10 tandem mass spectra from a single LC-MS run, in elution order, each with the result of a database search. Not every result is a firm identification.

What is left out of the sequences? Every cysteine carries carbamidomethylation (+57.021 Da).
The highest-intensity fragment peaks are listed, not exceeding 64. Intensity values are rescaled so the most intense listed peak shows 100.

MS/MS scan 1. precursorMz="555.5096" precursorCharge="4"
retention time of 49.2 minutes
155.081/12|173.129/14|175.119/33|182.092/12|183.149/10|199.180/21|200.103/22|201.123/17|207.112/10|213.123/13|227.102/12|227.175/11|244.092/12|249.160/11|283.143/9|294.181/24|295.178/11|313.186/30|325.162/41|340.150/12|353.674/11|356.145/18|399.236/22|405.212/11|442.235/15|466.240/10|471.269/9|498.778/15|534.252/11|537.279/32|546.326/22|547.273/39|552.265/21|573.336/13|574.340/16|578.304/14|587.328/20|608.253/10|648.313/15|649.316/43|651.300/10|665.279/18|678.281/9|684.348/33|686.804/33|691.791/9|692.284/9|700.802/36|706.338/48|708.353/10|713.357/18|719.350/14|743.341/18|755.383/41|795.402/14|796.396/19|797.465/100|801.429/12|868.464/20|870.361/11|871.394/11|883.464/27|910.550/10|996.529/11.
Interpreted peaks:
* 294.181 = y2
* 552.265 = y4
* 649.316 = y5
* 325.162 = y5^2
* 706.338 = y6
* 353.674 = y6^2
* 608.253 = b10^2
* 665.279 = b12^2
* 700.802 = b13^2
* 405.212 = y3-H2O
* 534.252 = y4-H2O
* 691.791 = b13-H2O^2
* 692.284 = b13-NH3^2
* 356.145 = internal PEE
Sequences that fit:
- ASFNHFDKDH[Oxidation]GGALGPEEFK 20%
- ASFNH[Oxidation]FDKDHGGALGPEEFK 20%
The doubt is over which residue is modified.

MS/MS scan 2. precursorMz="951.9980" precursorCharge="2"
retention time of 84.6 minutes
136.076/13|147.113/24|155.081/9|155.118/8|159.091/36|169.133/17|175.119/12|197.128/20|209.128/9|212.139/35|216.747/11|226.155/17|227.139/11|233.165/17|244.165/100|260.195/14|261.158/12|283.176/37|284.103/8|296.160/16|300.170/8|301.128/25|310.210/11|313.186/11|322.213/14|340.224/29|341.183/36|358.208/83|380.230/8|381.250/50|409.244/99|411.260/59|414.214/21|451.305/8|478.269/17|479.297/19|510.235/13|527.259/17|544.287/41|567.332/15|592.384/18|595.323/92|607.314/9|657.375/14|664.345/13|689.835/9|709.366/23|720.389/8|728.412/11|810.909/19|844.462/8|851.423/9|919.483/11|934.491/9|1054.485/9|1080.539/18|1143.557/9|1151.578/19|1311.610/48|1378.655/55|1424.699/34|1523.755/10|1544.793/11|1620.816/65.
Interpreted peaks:
* 147.113 = y1
* 260.195 = y2
* 478.269 = y4
* 607.314 = y5
* 720.389 = y6
* 1080.539 = y9
* 1151.578 = y10
* 1311.610 = y11
* 1424.699 = y12
* 1523.755 = y13
* 1620.816 = y14
* 810.909 = y14^2
* 155.081 = b2
* 283.176 = b3
* 380.230 = b4
* 479.297 = b5
* 592.384 = b6
* 451.305 = a5
* 310.210 = internal PVI
Sequences that fit:
- [Delta:H(2)C(2)]-AGKPVICATQMLESMIK 85%
Modifications: an acetaldehyde adduct on the N-terminus
Matched intensity: 26%
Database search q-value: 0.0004
Protein: Pyruvate kinase PKM (Pkm, P52480)

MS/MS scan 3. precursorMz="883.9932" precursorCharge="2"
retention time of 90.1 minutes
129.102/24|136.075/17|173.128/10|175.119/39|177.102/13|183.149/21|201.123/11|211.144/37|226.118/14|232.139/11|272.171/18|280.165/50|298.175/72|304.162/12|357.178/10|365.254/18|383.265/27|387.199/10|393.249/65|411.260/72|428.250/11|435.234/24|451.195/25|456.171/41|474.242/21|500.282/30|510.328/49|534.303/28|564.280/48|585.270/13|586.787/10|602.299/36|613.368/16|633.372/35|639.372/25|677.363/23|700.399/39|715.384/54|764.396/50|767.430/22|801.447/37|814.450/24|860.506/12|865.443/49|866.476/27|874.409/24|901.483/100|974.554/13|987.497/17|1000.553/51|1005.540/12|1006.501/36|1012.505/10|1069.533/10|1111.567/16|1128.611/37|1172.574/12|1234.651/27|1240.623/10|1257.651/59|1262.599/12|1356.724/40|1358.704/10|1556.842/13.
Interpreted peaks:
* 175.119 = y1
* 232.139 = y2
* 474.242 = y4
* 602.299 = y5
* 715.384 = y6
* 814.450 = y7
* 901.483 = y8
* 1000.553 = y9
* 1128.611 = y10
* 1257.651 = y11
* 1356.724 = y12
* 1556.842 = y14
* 211.144 = b2
* 298.175 = b3
* 411.260 = b4
* 510.328 = b5
* 639.372 = b6
* 767.430 = b7
* 585.270 = y5-NH3
* 1240.623 = y11-NH3
* 280.165 = b3-H2O
* 393.249 = b4-H2O
* 183.149 = a2
* 383.265 = a4
* 173.128 = internal SI-CO
* 201.123 = internal SI
* 357.178 = internal VEQ
* 428.250 = internal SVLQ
Sequences that fit:
- [Delta:H(2)C(2)]-LASIVEQVSVLQNQGR 90%
Modifications: an acetaldehyde adduct on the N-terminus
Matched intensity: 55%
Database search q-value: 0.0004
Protein: Delta-1-pyrroline-5-carboxylate synthase (Aldh18a1, Q9Z110)

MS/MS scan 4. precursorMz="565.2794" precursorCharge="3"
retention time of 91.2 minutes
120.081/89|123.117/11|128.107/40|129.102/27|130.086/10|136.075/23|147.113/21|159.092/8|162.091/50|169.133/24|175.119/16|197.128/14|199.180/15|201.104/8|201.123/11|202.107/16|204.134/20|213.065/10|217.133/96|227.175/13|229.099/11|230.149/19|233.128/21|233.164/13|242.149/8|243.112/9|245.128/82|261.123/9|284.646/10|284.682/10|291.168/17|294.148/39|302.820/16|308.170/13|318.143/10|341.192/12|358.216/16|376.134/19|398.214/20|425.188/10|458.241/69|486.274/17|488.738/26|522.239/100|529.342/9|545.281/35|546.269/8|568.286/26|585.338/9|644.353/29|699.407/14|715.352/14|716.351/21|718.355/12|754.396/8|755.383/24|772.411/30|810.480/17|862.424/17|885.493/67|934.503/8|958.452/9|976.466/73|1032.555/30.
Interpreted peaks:
* 147.113 = y1
* 294.148 = y2
* 425.188 = y3
* 522.239 = y4
* 718.355 = y6
* 261.123 = b2
* 318.143 = b3
* 568.286 = b5
* 284.646 = b5^2
* 715.352 = b6
* 862.424 = b7
* 976.466 = b8
* 488.738 = b8^2
* 129.102 = y1-H2O
* 130.086 = y1-NH3
* 230.149 = y2-CH4SO
* 458.241 = y4-CH4SO
* 243.112 = b2-H2O
* 958.452 = b8-H2O
* 162.091 = a1
* 233.128 = a2
* 242.149 = internal AGL
* 308.170 = internal GLH
* 376.134 = internal PMM[Oxidation]
* 120.081 = immonium F
Sequences that fit:
- [Acetyl]-FAGLHFFNPVPMM[Oxidation]K 75%
- [Acetyl]-FAGLHFFNPVPM[Oxidation]MK 5%
The doubt is over which residue is modified.

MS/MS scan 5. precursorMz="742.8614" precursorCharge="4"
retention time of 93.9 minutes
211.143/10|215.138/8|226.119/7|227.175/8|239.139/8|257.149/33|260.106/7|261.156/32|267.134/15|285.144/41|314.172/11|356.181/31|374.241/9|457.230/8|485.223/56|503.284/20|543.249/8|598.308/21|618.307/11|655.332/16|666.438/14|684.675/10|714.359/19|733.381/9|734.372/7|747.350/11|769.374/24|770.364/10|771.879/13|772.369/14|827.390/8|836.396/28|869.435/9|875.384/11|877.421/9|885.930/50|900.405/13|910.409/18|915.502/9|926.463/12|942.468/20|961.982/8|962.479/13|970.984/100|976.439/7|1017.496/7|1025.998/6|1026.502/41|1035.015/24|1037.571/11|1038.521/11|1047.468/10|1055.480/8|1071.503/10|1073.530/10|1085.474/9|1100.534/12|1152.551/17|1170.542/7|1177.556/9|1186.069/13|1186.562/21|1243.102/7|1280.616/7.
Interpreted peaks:
* 261.156 = y2
* 374.241 = y3
* 503.284 = y4
* 618.307 = y5
* 747.350 = y6
* 910.409 = y7
* 1038.521 = y8
* 1152.551 = y9
* 714.359 = y11^2
* 771.879 = y12^2
* 836.396 = y13^2
* 885.930 = y14^2
* 942.468 = y15^2
* 970.984 = y16^2
* 1035.015 = y17^2
* 1100.534 = y18^2
* 1186.069 = y20^2
* 285.144 = b2
* 356.181 = b3
* 485.223 = b4
* 598.308 = b5
* 655.332 = b6
* 769.374 = b7
* 900.405 = b8
* 1085.474 = b10
* 827.390 = y13-H2O^2
* 877.421 = y14-NH3^2
* 961.982 = y16-H2O^2
* 962.479 = y16-NH3^2
* 1025.998 = y17-H2O^2
* 1026.502 = y17-NH3^2
* 1177.556 = y20-NH3^2
* 267.134 = b2-H2O
* 1280.616 = b12-NH3
* 257.149 = a2
* 457.230 = a4
* 260.106 = internal MQ
* 314.172 = internal AEL
* 1186.562 = y20^2+i
Sequences that fit:
- [Acetyl]-LEAELGNMQGLVEDFKNKYEDEINK 90%
Modifications: acetylation on the N-terminus
Molecular formula: C129H202N32O46S
Matched intensity: 78%
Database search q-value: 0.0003
Protein: Keratin, type II cytoskeletal 8 (Krt8, P11679)

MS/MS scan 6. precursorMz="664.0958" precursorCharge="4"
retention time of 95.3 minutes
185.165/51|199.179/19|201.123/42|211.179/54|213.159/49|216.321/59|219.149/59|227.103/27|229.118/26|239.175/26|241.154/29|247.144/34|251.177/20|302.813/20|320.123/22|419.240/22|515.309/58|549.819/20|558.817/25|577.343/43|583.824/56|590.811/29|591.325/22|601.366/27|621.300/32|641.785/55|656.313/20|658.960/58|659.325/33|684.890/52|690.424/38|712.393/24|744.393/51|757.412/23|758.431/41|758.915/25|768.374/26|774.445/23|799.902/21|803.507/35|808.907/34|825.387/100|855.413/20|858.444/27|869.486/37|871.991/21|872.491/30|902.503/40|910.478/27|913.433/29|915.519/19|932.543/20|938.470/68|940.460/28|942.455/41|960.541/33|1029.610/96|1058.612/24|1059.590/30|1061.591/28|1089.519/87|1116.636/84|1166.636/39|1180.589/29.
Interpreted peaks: no ion series assigned
Sequences that fit: unassigned

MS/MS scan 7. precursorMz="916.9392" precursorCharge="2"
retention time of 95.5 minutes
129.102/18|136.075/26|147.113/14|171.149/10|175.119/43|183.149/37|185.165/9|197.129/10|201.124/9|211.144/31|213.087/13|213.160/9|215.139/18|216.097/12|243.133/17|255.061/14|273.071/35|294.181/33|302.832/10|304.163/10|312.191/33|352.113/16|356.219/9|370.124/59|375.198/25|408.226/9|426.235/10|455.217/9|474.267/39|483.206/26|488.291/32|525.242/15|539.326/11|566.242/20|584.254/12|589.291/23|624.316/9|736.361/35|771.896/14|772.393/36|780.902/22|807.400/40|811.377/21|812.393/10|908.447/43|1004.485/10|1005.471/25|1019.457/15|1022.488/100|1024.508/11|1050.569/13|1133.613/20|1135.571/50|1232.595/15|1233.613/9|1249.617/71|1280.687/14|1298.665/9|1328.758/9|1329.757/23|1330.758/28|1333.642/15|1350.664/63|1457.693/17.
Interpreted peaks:
* 175.119 = y1
* 304.163 = y2
* 375.198 = y3
* 474.267 = y4
* 589.291 = y5
* 736.361 = y6
* 807.400 = y7
* 908.447 = y8
* 1022.488 = y9
* 1135.571 = y10
* 1249.617 = y11
* 1350.664 = y12
* 780.902 = y14^2
* 273.071 = b2
* 370.124 = b3
* 483.206 = b4
* 584.254 = b5
* 811.377 = b7
* 1004.485 = y9-H2O
* 1005.471 = y9-NH3
* 1232.595 = y11-NH3
* 1333.642 = y12-NH3
* 771.896 = y14-H2O^2
* 772.393 = y14-NH3^2
* 255.061 = b2-H2O
* 352.113 = b3-H2O
* 566.242 = b5-H2O
* 183.149 = internal PL-CO
* 197.129 = internal LT-H2O
* 211.144 = internal PL
* 213.087 = internal DP
* 215.139 = internal LT
* 216.097 = internal TN
* 294.181 = internal PLT-H2O
* 312.191 = internal PLT
* 426.235 = internal PLTN
Sequences that fit:
- [Acetyl]-DDPLTNLNTAFDVAER 75%

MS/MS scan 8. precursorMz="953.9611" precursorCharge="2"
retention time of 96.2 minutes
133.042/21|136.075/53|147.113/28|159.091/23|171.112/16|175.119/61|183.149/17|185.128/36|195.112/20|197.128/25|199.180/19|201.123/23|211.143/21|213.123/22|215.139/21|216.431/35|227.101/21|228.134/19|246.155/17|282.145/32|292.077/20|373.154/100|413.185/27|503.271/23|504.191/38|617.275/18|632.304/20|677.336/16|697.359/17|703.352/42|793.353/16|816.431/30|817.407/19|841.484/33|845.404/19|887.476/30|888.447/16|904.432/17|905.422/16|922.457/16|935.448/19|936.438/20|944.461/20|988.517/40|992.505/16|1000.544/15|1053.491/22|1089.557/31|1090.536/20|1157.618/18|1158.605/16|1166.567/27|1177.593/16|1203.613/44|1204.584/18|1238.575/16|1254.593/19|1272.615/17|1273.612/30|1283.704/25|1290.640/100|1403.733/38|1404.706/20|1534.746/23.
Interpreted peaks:
* 175.119 = y1
* 246.155 = y2
* 503.271 = y4
* 632.304 = y5
* 703.352 = y6
* 816.431 = y7
* 887.476 = y8
* 988.517 = y9
* 1089.557 = y10
* 1203.613 = y11
* 1290.640 = y12
* 1403.733 = y13
* 1534.746 = y14
* 213.123 = b2
* 373.154 = b3
* 504.191 = b4
* 617.275 = b5
* 1204.584 = b11
* 1272.615 = y12-H2O
* 1273.612 = y12-NH3
* 888.447 = y16-H2O^2
* 195.112 = b2-H2O
* 185.128 = a2
* 201.123 = internal LS
* 292.077 = internal CM
* 133.042 = immonium C(cam)
* 159.091 = immonium W
Sequences that fit:
- [Acetyl]-AVCMLSNTTAIAEAWAR 85%
Modifications: acetylation on the N-terminus
Molecular formula: C81H131N23O26S2
Matched intensity: 53%
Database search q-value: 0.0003

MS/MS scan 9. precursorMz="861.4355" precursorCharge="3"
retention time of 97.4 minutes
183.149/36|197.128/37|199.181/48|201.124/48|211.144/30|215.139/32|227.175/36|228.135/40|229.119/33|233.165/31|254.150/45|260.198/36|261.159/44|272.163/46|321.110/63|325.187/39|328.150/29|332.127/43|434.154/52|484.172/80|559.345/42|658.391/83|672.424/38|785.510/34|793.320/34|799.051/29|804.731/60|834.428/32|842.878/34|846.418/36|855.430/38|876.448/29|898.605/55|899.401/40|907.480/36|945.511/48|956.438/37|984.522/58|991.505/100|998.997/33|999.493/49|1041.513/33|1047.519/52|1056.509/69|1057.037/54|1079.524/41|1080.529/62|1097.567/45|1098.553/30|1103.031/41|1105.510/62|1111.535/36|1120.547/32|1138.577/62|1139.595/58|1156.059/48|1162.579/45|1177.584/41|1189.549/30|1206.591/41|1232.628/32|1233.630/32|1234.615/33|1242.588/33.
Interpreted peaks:
* 260.198 = y2
* 559.345 = y5
* 672.424 = y6
* 785.510 = y7
* 898.605 = y8
* 834.428 = y16^2
* 998.997 = y19^2
* 1056.509 = y20^2
* 1120.547 = y21^2
* 1156.059 = y22^2
* 1206.591 = y23^2
* 804.731 = y23^3
* 272.163 = b3
* 876.448 = y17-NH3^2
* 1047.519 = y20-H2O^2
* 1111.535 = y21-H2O^2
* 254.150 = b3-H2O
* 325.187 = b4-H2O
* 855.430 = precursor-H2O^3
* 999.493 = y19^2+i
Sequences that fit:
- VATAQDDITGDGTTSNVLIIGELLK with a calcium ion in place of two protons (+37.947 Da) (unlocalised) 40%

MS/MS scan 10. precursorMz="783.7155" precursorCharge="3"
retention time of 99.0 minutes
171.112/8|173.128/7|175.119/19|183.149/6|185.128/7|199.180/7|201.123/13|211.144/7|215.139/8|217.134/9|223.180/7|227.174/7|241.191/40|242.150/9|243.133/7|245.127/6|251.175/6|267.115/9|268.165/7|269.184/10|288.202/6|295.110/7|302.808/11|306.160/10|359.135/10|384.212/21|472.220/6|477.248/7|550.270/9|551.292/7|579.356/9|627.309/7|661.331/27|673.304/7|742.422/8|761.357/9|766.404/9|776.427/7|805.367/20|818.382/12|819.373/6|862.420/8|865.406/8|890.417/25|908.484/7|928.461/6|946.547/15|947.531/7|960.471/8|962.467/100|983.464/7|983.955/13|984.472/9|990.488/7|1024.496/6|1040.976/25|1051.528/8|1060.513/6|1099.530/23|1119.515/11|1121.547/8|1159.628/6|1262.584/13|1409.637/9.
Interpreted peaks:
* 175.119 = y1
* 551.292 = y4
* 865.406 = y7
* 962.467 = y8
* 1099.530 = y9
* 550.270 = y9^2
* 1262.584 = y10
* 1409.637 = y11
* 805.367 = y13^2
* 890.417 = y15^2
* 983.464 = y16^2
* 1040.976 = y17^2
* 269.184 = b2
* 384.212 = b3
* 627.309 = b5
* 251.175 = b2-H2O
* 241.191 = a2
* 171.112 = internal GL
* 185.128 = internal LA
* 242.150 = internal GLA
* 359.135 = internal DWG
* 472.220 = internal IDWG
Sequences that fit:
- [Acetyl]-LIDWGLAEFYHPGQEYNVR 80%

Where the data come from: Organism: Mus musculus. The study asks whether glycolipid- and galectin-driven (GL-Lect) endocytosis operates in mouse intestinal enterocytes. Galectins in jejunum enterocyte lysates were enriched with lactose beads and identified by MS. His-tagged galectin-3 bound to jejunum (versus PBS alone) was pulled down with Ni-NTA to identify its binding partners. Sample conditions: strain: C57BL/6; material: jejunum enterocytes. Proteolysis was carried out with trypsin. Fragmentation = HCD.